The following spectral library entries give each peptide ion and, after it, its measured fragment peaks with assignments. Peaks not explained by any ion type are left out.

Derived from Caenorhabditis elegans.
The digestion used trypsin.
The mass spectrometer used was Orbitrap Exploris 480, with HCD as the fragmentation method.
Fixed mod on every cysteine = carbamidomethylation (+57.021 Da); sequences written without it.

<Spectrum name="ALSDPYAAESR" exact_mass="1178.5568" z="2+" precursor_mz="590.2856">
<ms2>
<ion mz="136.075" intensity="3" label="Imm-Y"/>
<ion mz="157.133" intensity="80" label="a2"/>
<ion mz="158.091" intensity="2" label="y1-NH3"/>
<ion mz="175.071" intensity="6" label="SD-CO internal"/>
<ion mz="175.118" intensity="10" label="y1"/>
<ion mz="185.053" intensity="1" label="SD-H2O internal"/>
<ion mz="185.127" intensity="45" label="b2"/>
<ion mz="201.123" intensity="2" label="LS internal"/>
<ion mz="203.066" intensity="2" label="SD internal"/>
<ion mz="233.127" intensity="6" label="PY-CO internal"/>
<ion mz="245.125" intensity="2" label="y2-NH3"/>
<ion mz="254.148" intensity="2" label="b3-H2O"/>
<ion mz="261.122" intensity="4" label="PY internal"/>
<ion mz="262.151" intensity="10" label="y2"/>
<ion mz="272.160" intensity="5" label="b3"/>
<ion mz="298.138" intensity="3" label="LSD-H2O internal"/>
<ion mz="316.150" intensity="3" label="LSD internal"/>
<ion mz="332.158" intensity="2" label="PYA internal"/>
<ion mz="369.176" intensity="5" label="b4-H2O"/>
<ion mz="387.185" intensity="4" label="b4"/>
<ion mz="391.192" intensity="3" label="y3"/>
<ion mz="397.193" intensity="33" label="y7 2+"/>
<ion mz="454.706" intensity="3" label="y8 2+"/>
<ion mz="462.229" intensity="8" label="y4"/>
<ion mz="489.222" intensity="1" label="y9-H2O 2+"/>
<ion mz="533.266" intensity="16" label="y5"/>
<ion mz="696.328" intensity="13" label="y6"/>
<ion mz="776.358" intensity="2" label="y7-NH3"/>
<ion mz="793.380" intensity="100" label="y7"/>
<ion mz="908.406" intensity="14" label="y8"/>
<ion mz="995.438" intensity="41" label="y9"/>
</ms2>
</Spectrum>
Assignment confidence: 0.99

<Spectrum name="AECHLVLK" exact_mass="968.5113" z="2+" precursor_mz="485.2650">
<ms2>
<ion mz="129.101" intensity="63" label="y1-H2O"/>
<ion mz="130.085" intensity="52" label="y1-NH3"/>
<ion mz="133.042" intensity="26" label="Imm-C(cam)"/>
<ion mz="147.112" intensity="87" label="y1"/>
<ion mz="173.091" intensity="59" label="a2"/>
<ion mz="201.086" intensity="31" label="b2"/>
<ion mz="251.146" intensity="9" label="HL internal"/>
<ion mz="260.196" intensity="34" label="y2"/>
<ion mz="298.093" intensity="11" label="CH internal"/>
<ion mz="350.217" intensity="8" label="HLV internal"/>
<ion mz="359.260" intensity="15" label="y3"/>
<ion mz="361.112" intensity="6" label="b3"/>
<ion mz="376.704" intensity="6" label="y6-NH3 2+"/>
<ion mz="385.222" intensity="37" label="y6 2+"/>
<ion mz="440.736" intensity="40" label="y7-H2O 2+"/>
<ion mz="441.231" intensity="8" label="y7-NH3 2+"/>
<ion mz="449.737" intensity="13" label="y7 2+"/>
<ion mz="470.177" intensity="7" label="a4"/>
<ion mz="472.341" intensity="16" label="y4"/>
<ion mz="498.166" intensity="20" label="b4"/>
<ion mz="583.262" intensity="11" label="a5"/>
<ion mz="609.395" intensity="21" label="y5"/>
<ion mz="611.258" intensity="38" label="b5"/>
<ion mz="692.314" intensity="5" label="b6-H2O"/>
<ion mz="710.322" intensity="49" label="b6"/>
<ion mz="769.426" intensity="100" label="y6"/>
<ion mz="823.393" intensity="13" label="b7"/>
<ion mz="898.477" intensity="10" label="y7"/>
</ms2>
</Spectrum>
Assignment confidence: 0.99